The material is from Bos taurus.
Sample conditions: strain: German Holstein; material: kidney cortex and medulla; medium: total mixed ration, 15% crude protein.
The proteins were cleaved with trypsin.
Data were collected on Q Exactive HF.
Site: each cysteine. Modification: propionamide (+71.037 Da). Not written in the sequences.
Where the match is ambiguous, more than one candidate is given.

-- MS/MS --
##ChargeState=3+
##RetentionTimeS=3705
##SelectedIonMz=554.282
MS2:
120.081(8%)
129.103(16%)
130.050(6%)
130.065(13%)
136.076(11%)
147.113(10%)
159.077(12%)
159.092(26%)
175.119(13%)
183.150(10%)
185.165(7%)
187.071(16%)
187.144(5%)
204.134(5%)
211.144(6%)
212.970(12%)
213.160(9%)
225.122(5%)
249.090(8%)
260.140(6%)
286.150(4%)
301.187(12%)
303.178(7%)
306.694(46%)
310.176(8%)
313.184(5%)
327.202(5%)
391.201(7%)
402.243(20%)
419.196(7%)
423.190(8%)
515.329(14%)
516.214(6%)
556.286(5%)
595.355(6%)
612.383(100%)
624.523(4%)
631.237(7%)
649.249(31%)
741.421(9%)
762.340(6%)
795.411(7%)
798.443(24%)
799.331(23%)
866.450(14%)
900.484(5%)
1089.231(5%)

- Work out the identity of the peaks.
  int. TG	159.077
y(1)	175.119
int. PL-CO	183.150
int. LV-CO	185.165
int. GE	187.071
int. PL	211.144
int. LV	213.160
b(2)	249.090
y(2)-NH3	286.150
y(2)	303.178
y(5)++	306.694
a(4)	391.201
y(3)	402.243
b(4)	419.196
y(4)	515.329
b(5)-H2O	516.214
y(5)-NH3	595.355
y(5)	612.383
b(6)-H2O	631.237
b(6)	649.249
y(6)	741.421
b(7)	762.340
y(7)	798.443

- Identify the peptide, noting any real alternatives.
  * TM(+15.99)GIDDLTGEPLVQR - very likely

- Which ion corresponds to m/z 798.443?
  m/z: 798.443 | Ion: y(7) | Description: the last 7 residues (GEPLVQR), charge 1+